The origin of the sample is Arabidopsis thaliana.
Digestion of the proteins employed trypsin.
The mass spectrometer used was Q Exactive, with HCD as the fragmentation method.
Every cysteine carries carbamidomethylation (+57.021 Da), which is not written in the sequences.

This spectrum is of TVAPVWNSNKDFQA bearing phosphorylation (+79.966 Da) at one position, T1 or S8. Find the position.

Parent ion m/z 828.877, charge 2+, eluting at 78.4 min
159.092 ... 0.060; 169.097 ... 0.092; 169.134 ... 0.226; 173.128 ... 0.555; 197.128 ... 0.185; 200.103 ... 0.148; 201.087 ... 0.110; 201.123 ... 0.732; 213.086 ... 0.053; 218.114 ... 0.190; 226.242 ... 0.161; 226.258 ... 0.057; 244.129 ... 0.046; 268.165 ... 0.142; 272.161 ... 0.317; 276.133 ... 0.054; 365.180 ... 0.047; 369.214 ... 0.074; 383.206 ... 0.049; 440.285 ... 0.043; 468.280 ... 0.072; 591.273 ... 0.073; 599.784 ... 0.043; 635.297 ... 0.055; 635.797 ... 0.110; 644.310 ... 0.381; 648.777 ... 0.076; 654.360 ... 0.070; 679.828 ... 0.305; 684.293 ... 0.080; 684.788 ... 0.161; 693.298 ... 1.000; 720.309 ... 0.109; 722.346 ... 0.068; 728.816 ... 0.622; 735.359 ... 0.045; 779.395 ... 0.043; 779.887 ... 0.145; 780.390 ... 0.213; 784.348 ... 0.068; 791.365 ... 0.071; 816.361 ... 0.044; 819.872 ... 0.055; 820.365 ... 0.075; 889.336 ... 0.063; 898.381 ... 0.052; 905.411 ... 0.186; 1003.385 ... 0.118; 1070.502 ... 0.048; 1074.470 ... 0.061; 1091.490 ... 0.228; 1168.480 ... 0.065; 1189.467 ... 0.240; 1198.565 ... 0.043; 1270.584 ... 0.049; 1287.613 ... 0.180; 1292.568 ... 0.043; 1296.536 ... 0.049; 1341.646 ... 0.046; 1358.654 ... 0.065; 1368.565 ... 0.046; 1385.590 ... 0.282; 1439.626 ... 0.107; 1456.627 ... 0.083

The site that agrees with b2 at 201.123, y11++ at 693.298 and y12++ at 728.816 is S8 and not T1. The residue carrying it is S8: TVAPVWNS(+79.97)NKDFQA.

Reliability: 0.99
Assignments: imm. W at 159.092; int(AP) at 169.097; int(PV-CO) at 169.134; a2 at 173.128; int(PV) at 197.128; y2-H2O at 200.103; y2-NH3 at 201.087; b2 at 201.123; y2 at 218.114; int(KD) at 244.129; int(VAP) at 268.165; b3 at 272.161; int(FQ) at 276.133; y3 at 365.180; b4 at 369.214; int(PVW) at 383.206; a5 at 440.285; b5 at 468.280; y5-NH3 at 591.273; y11-H3PO4++ at 644.310; b6 at 654.360; y12-H3PO4++ at 679.828; y11-H2O++ at 684.293; y11-NH3++ at 684.788; y11++ at 693.298; y6 at 722.346; y12++ at 728.816; b13-H3PO4++ at 735.359; parent-H3PO4++ at 779.887; parent-H3PO4++ 13C at 780.390; b13++ at 784.348; y7-H3PO4 at 791.365; parent-H2O++ at 819.872; parent-NH3++ at 820.365; y8-H3PO4 at 905.411; y8 at 1003.385; y9-H3PO4 at 1091.490; y9 at 1189.467; y11-H3PO4 at 1287.613; b11 at 1292.568; y12-H3PO4 at 1358.654; y11-NH3 at 1368.565; y11 at 1385.590; b12 at 1439.626; y12 at 1456.627